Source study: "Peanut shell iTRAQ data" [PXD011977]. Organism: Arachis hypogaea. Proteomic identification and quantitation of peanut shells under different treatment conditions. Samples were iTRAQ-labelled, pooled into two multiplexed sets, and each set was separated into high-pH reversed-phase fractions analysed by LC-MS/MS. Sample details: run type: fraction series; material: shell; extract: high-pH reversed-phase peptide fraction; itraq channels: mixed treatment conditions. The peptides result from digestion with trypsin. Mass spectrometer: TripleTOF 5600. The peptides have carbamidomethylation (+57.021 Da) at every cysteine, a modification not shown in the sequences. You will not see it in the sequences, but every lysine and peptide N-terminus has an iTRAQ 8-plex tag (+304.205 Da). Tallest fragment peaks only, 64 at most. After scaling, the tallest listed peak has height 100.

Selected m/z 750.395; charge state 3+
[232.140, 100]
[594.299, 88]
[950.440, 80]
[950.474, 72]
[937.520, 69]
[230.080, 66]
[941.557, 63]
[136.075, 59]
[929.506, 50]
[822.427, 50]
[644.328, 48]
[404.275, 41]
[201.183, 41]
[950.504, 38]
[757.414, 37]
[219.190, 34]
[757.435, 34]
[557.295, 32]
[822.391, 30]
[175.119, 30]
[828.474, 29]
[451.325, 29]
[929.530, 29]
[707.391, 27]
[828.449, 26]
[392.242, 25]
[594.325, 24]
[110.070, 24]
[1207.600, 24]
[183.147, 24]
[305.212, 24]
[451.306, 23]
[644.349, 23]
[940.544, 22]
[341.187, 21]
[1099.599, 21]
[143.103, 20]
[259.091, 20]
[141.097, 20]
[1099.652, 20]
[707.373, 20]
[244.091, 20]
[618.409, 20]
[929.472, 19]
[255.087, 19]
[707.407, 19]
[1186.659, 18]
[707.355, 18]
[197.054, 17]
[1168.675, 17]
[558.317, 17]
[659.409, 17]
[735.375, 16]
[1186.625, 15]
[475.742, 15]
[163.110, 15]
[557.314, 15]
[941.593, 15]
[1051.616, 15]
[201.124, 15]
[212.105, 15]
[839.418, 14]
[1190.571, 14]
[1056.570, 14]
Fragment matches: y(1) +R (175.12), y(2) +G (232.14), y(5) +PLD (557.30), y(6) +S (644.33), y(7) +L (757.41), y(8) +A (828.45), y(9) +T (929.51), y(11) +GL (1099.60), y(12) +S (1186.66), y(18)++ (929.47), b(1) +S (392.24), b(3) +SD (594.30), b(4) +L (707.39), b(5) +D (822.43), b(6) +Q (950.47), b(9) +LSG (1207.60), b(9)-NH3 (1190.57), tag ion (305.21)
Matches:
#1 SSDLDQLSGLTALSPLDGR [0.99]
Modifications: only the fixed ones | Matched intensity: 36%